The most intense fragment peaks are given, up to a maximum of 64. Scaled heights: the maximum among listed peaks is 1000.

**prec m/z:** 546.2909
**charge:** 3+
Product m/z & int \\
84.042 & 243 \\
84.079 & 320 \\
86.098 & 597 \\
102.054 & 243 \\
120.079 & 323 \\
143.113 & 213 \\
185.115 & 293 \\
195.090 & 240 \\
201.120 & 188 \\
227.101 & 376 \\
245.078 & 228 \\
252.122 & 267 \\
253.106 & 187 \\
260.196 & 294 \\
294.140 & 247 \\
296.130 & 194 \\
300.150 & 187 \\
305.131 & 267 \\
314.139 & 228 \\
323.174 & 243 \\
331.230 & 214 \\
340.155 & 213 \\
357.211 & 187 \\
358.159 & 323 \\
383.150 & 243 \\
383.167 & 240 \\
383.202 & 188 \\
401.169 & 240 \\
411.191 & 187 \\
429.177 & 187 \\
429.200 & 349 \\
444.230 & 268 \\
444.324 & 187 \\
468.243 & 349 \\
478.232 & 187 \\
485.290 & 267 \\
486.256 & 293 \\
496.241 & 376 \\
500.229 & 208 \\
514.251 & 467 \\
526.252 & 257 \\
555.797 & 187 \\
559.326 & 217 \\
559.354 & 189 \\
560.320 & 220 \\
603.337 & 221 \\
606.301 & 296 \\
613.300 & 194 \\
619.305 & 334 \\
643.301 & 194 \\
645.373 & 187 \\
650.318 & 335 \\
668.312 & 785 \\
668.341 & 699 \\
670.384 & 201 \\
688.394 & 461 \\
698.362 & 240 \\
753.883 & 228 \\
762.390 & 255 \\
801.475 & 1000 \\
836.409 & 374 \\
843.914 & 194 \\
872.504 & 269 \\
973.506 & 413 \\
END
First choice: SPESLPGPALEDIAIK
Estimated probability: 99%
Other possibilities: n/a
Modifications: none
Molecular formula: C73H121N17O25
Monoisotopic mass: 1635.8720 Da
Precursor error: -12.9 ppm
Matched intensity: 44%
Bond coverage: 11 of 15
Protein's organism: Homo sapiens
Fragment annotation:
imm. L/I 86.10
imm. E 102.05
y2 260.20
b3 314.14
int. PGPA 323.17
y3 331.23
b4-H2O 383.15
b4 401.17
int. ALED 429.20
y4 444.32
y9²⁺ 485.29
a5 486.26
b5-H2O 496.24
b5 514.25
int. PALED 526.25
y5 559.35
b7-H2O 650.32
b7 668.31
y6-H2O 670.38
y6 688.39
y7 801.48
b9 836.41
y8 872.50

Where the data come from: The sample was sourced from Homo sapiens. Protease: trypsin. Instrument for these spectra: TripleTOF 5600.